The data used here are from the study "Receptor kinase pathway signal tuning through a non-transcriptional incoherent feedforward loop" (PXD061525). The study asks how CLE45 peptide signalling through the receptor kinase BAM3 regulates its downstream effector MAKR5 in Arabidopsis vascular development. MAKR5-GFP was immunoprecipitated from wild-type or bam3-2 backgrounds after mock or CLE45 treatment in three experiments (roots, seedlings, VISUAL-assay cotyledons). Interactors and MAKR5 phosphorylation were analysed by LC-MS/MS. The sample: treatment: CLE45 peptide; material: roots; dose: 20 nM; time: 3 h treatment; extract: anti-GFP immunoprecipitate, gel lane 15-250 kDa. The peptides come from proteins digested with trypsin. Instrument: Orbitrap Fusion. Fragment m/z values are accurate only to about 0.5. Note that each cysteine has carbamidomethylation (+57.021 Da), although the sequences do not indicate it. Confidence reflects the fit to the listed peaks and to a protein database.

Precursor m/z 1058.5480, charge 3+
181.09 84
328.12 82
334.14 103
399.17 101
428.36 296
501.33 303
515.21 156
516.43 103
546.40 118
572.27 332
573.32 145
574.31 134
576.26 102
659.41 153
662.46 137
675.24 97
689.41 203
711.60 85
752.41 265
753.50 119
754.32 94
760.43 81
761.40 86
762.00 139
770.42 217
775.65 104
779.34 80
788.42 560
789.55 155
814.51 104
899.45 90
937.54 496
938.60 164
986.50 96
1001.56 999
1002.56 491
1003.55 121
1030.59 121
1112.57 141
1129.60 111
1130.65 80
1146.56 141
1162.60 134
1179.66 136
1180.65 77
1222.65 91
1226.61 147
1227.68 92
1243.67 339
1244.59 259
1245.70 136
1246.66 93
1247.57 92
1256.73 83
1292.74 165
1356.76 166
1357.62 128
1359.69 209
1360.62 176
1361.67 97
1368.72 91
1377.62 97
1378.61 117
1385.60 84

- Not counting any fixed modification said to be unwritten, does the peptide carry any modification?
  Yes, as follows: oxidation on M23.

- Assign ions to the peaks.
  399.17 (b4) | 428.36 (y4) | 501.33 (y9^2+) | 515.21 (y5) | 546.40 (b5) | 659.41 (b6) | 662.46 (y6) | 760.43 (a7) | 770.42 (b7-H2O or b14-H2O^2+) | 779.34 (b14^2+) | 788.42 (b7) | 789.55 (b7 isotope) | 986.50 (b9) | 1001.56 (y9) | 1002.56 (y9 isotope) | 1112.57 (y10-NH3) | 1129.60 (y10) | 1130.65 (y10 isotope) | 1146.56 (b10) | 1226.61 (y11-NH3) | 1243.67 (y11) | 1244.59 (y11 isotope) | 1256.73 (b22^2+) | 1356.76 (y12) | 1357.62 (y12 isotope) | 1359.69 (b12) | 1360.62 (b12 isotope)

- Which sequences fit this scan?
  {"LVGEFLEPTCVNPTFIINQPEIM[Oxidation]SPLAK": 0.99}

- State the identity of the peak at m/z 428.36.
  m/z 428.36 corresponds to y4, i.e. the last 4 residues (PLAK), charge 1+.

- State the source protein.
  Lysine--tRNA ligase, cytoplasmic (At3g11710, Q9ZPI1), residues 481 to 508 (shared; other genes: 1).